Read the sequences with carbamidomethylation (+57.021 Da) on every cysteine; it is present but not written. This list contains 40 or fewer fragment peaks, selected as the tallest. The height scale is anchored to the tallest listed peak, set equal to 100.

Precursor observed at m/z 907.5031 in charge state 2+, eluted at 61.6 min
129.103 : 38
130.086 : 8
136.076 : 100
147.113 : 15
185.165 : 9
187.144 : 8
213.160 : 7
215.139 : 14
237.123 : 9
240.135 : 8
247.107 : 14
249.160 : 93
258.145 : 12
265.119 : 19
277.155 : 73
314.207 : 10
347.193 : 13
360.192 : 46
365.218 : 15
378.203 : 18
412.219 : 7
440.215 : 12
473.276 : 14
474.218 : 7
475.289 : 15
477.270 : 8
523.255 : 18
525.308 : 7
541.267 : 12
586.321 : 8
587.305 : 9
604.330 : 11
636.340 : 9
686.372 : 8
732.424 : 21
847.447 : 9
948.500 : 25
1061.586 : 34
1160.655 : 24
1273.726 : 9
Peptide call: YLYTLVITDKEKAEK [very strong]
Modified residues: none | Calculated monoisotopic mass: 1812.9873 Da | Precursor mass error: +2.4 ppm | From protein: Large ribosomal subunit protein eL38 (RPL38, P63173) | Protein positions: 41-55 | Taxon: Homo sapiens | Neutral mass: 1812.992 Da | Order taken from the database: Y1-L2, A13-E14
Ion assignments:
mz,ion
129.103,y1-H2O
130.086,y1-NH3
136.076,imm(Y)
147.113,y1
185.165,LV-CO internal
187.144,TL-CO internal
213.160,LV internal
215.139,TL internal
237.123,YT-CO internal
247.107,YT-H2O internal
249.160,a2
258.145,y2-H2O
265.119,YT internal
277.155,b2
314.207,TLV internal
347.193,y3
360.192,LYT-H2O internal
378.203,LYT internal
412.219,a3
440.215,b3
474.218,TDKE internal
475.289,y4
477.270,YTLV internal
523.255,b4-H2O
541.267,b4
586.321,y5-H2O
587.305,y5-NH3
604.330,y5
636.340,b5-H2O
732.424,y6
847.447,y7
948.500,y8
1061.586,y9
1160.655,y10
1273.726,y11

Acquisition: Sampled organism(s): Homo sapiens. Conditions of this sample: strain: ZR-75-1; material: cultured breast cancer cells; health: breast carcinoma cell line; method: label-free LC-MS/MS, Q Exactive. Enzymatic digestion was performed using trypsin. The experiment used HCD for fragmentation.